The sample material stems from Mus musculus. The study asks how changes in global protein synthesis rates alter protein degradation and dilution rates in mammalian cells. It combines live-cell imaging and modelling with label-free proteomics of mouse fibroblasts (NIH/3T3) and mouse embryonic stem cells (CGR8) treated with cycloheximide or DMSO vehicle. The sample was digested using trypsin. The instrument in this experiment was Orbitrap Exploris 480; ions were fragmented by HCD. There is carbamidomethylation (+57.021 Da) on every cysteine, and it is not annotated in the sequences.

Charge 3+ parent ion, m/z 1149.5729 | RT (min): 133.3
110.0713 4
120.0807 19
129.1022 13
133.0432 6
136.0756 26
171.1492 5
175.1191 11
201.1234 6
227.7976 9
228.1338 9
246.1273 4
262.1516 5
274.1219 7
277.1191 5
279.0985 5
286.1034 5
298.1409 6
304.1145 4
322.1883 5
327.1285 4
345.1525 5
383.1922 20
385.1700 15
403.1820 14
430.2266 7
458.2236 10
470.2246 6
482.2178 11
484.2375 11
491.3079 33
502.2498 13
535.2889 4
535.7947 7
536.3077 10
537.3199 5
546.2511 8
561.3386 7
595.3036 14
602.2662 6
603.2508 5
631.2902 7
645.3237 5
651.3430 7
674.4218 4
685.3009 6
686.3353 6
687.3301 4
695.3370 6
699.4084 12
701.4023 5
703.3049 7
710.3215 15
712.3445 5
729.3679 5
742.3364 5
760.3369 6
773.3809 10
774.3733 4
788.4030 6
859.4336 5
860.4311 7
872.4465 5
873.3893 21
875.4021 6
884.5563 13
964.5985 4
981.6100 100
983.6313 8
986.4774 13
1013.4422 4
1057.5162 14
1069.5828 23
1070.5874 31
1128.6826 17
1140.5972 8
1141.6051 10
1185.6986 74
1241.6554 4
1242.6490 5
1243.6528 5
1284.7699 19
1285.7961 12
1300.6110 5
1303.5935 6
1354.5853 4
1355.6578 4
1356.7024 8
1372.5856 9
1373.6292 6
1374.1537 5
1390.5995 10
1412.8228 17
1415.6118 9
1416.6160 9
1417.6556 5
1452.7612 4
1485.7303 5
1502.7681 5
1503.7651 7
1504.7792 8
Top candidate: LCAEGATGPSTEESPGIDYVQVGFPPLLSIVSR
ID confidence: confident
PTMs: only the fixed ones; Molecular formula: C152H240N38O51S; Precursor mass error: -3.1 ppm; Share of listed intensity explained: 44%; Backbone bonds with an ion: 15 of 32; Species: Mus musculus; Measured neutral mass: 3445.697 Da
Matched peaks:
- 120.0807: imm F
- 133.0432: imm C(cam)
- 136.0756: imm Y
- 175.1191: y1
- 201.1234: int(LS)
- 228.1338: int(VQ)
- 246.1273: a2
- 262.1516: y2
- 274.1219: b2
- 279.0985: int(DY)
- 383.1922: int(PGID)
- 491.3079: y9²⁺
- 561.3386: y5
- 602.2662: b6
- 645.3237: int(PGIDYV)
- 674.4218: y6
- 685.3009: b7-H2O
- 703.3049: b7
- 760.3369: b8
- 884.5563: y8
- 981.6100: y9
- 1128.6826: y10
- 1185.6986: y11
- 1243.6528: y23-NH3²⁺
- 1284.7699: y12
- 1372.5856: b14-H2O
- 1390.5995: b14
- 1412.8228: y13
Looks chimeric with: ADTGLKLPDFQDSIFEYFNTAPLAHDLTFR (3+, m/z 1148.24): y2 322.1883, b5 458.2236, y5 651.3430, b7 699.4084, y6 788.4030, y9 1069.5828, y13 1502.7681